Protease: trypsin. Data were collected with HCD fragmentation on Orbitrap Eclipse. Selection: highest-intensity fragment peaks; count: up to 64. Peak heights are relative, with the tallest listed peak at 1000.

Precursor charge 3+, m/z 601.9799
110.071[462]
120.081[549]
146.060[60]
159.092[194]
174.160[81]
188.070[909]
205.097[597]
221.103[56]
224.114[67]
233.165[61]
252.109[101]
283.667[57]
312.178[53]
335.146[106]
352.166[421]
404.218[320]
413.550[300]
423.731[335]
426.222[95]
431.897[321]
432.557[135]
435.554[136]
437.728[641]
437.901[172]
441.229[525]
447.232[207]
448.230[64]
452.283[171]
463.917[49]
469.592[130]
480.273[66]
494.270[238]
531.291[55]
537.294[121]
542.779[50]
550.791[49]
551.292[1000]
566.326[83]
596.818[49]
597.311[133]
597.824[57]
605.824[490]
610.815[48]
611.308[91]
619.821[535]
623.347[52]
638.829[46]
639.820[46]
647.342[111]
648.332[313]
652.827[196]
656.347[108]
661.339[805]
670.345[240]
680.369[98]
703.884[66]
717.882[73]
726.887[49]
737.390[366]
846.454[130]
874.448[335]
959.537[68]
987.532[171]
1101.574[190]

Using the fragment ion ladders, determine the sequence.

The precursor appears at m/z 601.9799 with charge 3+; its neutral mass is 1802.918 Da.

Reading from the N-terminal end, the b series starts at a proton (1.007):
b1 452.283: +451.276 = F with the terminal +304.21
b2 566.326: +114.043 = N
b3 623.347: +57.021 = G
b4 680.369: +57.022 = G
b5 737.390: +57.021 = G
b6 874.448: +137.058 = H
b7 987.532: +113.084 = L/I
b8 1101.574: +114.042 = N
Remaining mass between the last b ion and MH+ - H2O: 684.34 = an unread stretch

From these steps alone: [TMTpro]-FNGGGHLN[gap 684.34]. Mass does not tell L from I, so L stands for either.

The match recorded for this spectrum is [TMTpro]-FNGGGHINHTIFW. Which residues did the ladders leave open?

684.34 Da is HTIFW, whose residues add up to 684.338.
Calculated mass 1802.918 Da; observed 1802.918 Da.

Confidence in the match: 0.99
Peak annotations:
205.097  y1
352.166  y2
452.283  b1
566.326  b2
623.347  b3
680.369  b4
737.390  b5
874.448  b6
437.728  b6++
987.532  b7
494.270  b7++
1101.574  b8
551.292  b8++
619.821  b9++
670.345  b10++
726.887  b11++
542.779  b8-NH3++
610.815  b9-H2O++
611.308  b9-NH3++
661.339  b10-H2O++
717.882  b11-H2O++
846.454  a6
959.537  a7
224.114  internal NH-CO
252.109  internal NH
110.071  H immonium
120.081  F immonium
159.092  W immonium